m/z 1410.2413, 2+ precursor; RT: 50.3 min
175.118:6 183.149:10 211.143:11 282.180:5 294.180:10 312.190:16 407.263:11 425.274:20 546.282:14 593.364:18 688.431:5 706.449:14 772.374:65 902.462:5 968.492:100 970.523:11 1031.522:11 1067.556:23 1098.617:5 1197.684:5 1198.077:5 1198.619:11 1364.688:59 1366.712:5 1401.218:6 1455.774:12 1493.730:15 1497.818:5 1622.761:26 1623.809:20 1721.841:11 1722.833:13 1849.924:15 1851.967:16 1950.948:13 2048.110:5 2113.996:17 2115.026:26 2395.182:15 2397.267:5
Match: LPLTPAIYTGAVEEPAEVPVPEQGWR [90%]; alternatively LPTLPAIYTGAVEEPAEVPVPEQGWR [5%]
The order of two neighbouring residues is in doubt.
Elemental formula: C130H199N31O39
Intensity explained: 84%
Cleavages seen: 15 of 25
Protein: Malonate--CoA ligase ACSF3, mitochondrial (ACSF3, Q4G176)
Residues: 168-193
Protein's organism: Homo sapiens
Precursor neutral mass: 2818.468 Da
Residues whose order the peaks leave open: L1-P2, L3-T4, P5-A6, G10-A11, P15-E17, P19-V20, P21-E22, Q23-W25
Interpreted peaks (top candidate): y1 (175.118), y4 (546.282), y6 (772.374), y8 (968.492), y9 (1067.556), y12 (1364.688), y13 (1493.730), y14 (1622.761), y15 (1721.841), y17 (1849.924), y18 (1950.948), y19 (2113.996), y22 (2395.182), b2 (211.143), b4 (425.274), b6 (593.364), b7 (706.449), b11 (1098.617), b12 (1197.684), b14 (1455.774), b18 (1851.967), b20 (2048.110), b4-H2O (407.263), b7-H2O (688.431), a2 (183.149), precursor-H2O²⁺ (1401.218), internal PAI (282.180), internal PVP (294.180), internal PLT (312.190), y15 M+1 (1722.833)

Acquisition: The sample originates from Homo sapiens. How were the ions fragmented? By HCD.